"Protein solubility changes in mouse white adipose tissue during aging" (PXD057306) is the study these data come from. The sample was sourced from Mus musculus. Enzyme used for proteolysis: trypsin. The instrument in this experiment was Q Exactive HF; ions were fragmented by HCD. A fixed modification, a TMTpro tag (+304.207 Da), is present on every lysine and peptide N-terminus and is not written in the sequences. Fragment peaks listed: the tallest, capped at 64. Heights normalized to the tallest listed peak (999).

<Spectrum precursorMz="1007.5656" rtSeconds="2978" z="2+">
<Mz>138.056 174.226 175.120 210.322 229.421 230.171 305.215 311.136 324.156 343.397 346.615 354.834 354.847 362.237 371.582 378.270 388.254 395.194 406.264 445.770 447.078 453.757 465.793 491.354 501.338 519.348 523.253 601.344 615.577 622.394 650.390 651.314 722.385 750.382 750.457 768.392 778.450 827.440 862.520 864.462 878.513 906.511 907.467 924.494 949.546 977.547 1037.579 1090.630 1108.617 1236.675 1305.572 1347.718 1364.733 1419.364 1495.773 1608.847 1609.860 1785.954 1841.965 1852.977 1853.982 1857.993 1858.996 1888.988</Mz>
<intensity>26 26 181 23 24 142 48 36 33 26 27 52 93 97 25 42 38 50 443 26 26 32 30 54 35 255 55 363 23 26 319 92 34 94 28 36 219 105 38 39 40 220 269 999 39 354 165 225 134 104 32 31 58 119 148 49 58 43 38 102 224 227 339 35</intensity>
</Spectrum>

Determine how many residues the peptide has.
15 residues.

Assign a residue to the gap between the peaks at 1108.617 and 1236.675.
The peaks are 128.058 apart, matching glutamine (Q) with residue mass 128.059.

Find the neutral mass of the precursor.
2013.117 Da; that is (m/z − 1.00728) times 2.

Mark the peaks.
y1: 175.120
tag ion: 305.215
internal-PPE: 324.156
a1: 378.270
internal-PPEA: 395.194
b1: 406.264
a2: 491.354
b2-H2O: 501.338
b2: 519.348
internal-PPEAQ: 523.253
y5: 601.344
a3: 622.394
b3: 650.390
internal-PPEAQQ: 651.314
a4: 750.457
b4: 778.450
y7: 827.440
a5: 878.513
b5: 906.511
y8-NH3: 907.467
y8: 924.494
a6: 949.546
b6: 977.547
y9: 1037.579
b7: 1090.630
y10: 1108.617
y11: 1236.675
y12-NH3: 1347.718
y12: 1364.733
y13: 1495.773
y14: 1608.847
y14 isotope: 1609.860

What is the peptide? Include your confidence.
TLMQQALPPEAQQVR (very high)

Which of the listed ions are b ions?
b1, b2, b3, b4, b5, b6 and b7.